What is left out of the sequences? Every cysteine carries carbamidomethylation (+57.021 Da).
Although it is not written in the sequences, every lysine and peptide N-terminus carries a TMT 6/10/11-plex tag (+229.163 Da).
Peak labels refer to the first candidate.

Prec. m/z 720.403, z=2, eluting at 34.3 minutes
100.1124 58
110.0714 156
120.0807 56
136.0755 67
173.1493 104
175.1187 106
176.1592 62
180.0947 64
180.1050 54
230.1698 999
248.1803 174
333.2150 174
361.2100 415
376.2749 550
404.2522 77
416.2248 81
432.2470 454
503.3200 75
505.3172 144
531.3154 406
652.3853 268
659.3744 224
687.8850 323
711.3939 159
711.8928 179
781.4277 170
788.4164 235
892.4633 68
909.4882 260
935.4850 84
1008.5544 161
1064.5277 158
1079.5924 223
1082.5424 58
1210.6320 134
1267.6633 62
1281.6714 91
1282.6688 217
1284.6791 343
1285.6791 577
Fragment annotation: 376.2749 y(1), 505.3172 y(2), 652.3853 y(3), 781.4277 y(4), 909.4882 y(5), 1008.5544 y(6), 1079.5924 y(7), 361.2100 b(1), 432.2470 b(2), 531.3154 b(3), 659.3744 b(4), 788.4164 b(5), 935.4850 b(6), 1064.5277 b(7), 892.4633 y(5)-NH3, 333.2150 a(1), 404.2522 a(2), 503.3200 a(3), 711.3939 p-H2O²⁺, 711.8928 p-NH3²⁺, 120.0807 imm. F, 230.1698 whole tag
Candidates, best first: {"MAVQEFEK": "99%"}
Modifications: only the fixed ones
Theoretical neutral mass: 1438.7896 Da
Share of listed intensity explained: 67%
Bonds covered: 7 of 7
Order not fixed by the main ion series: none

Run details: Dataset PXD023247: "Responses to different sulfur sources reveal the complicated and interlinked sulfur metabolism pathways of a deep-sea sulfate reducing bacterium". The sample was taken from Oceanidesulfovibrio marinus. Conditions of this sample: run type: fraction series; strain: CS1; material: cells. Peptides were generated by digestion with trypsin. Instrument = Q Exactive Plus; fragmentation = HCD.